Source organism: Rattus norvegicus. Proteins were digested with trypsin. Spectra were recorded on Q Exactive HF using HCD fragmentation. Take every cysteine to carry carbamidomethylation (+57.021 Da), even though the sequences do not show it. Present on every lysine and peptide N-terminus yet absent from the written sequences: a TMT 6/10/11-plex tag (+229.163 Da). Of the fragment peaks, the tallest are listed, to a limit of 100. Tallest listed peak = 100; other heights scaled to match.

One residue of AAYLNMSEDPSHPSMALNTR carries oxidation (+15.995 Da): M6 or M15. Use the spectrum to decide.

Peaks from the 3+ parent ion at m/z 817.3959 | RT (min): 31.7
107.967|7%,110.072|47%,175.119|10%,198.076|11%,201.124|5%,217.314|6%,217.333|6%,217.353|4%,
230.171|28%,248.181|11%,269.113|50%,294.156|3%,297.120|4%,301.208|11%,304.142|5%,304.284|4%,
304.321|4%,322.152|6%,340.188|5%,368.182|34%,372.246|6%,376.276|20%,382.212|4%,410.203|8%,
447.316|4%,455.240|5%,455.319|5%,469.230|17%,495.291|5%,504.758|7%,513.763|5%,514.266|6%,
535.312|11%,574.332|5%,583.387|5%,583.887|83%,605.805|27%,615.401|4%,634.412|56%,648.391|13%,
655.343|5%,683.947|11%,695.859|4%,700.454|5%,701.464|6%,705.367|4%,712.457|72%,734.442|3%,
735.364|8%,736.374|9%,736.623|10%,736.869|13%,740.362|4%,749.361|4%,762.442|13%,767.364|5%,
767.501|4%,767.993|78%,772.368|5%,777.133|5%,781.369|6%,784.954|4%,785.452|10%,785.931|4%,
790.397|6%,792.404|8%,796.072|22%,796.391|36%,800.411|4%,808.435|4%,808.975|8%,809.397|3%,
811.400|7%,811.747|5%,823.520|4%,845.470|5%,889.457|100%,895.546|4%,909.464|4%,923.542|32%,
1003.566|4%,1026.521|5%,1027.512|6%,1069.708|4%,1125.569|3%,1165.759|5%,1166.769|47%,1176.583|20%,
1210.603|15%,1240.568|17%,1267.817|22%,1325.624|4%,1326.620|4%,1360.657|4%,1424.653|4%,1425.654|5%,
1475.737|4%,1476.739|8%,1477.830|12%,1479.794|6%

Agreement with y11^2 at 605.805, y8 at 889.457 and b9 at 1240.568 is found for M6 but not for M15. The modification lies on M6, hence AAYLNM(+15.99)SEDPSHPSMALNTR.

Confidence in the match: 0.99
Assigned peaks: 175.119 is y1 +R; 574.332 is y5; 705.367 is y6 +M; 792.404 is y7 +S; 889.457 is y8 +P; 1026.521 is y9 +H; 513.763 is y9^2; 1210.603 is y11 +PS; 605.805 is y11^2; 1325.624 is y12 +D; 301.208 is b1 +A; 372.246 is b2 +A; 535.312 is b3 +Y; 648.391 is b4 +L; 762.442 is b5 +N; 909.464 is b6 +M(+15.99); 1240.568 is b9 +SED; 1424.653 is b11 +PS; 781.369 is b12^2 +H; 504.758 is y9-18^2; 845.470 is b6-64; 1176.583 is b9-64; 1360.657 is b11-64; 772.368 is b12-18^2; 734.442 is a5; 811.400 is precursor-18^3; 304.142 is internal-PSH-18; 322.152 is internal-PSH; 110.072 is immonium H; 230.171 is cleaved tag; 514.266 is y9^2 isotope; 1326.620 is y12 isotope; 1425.654 is b11 isotope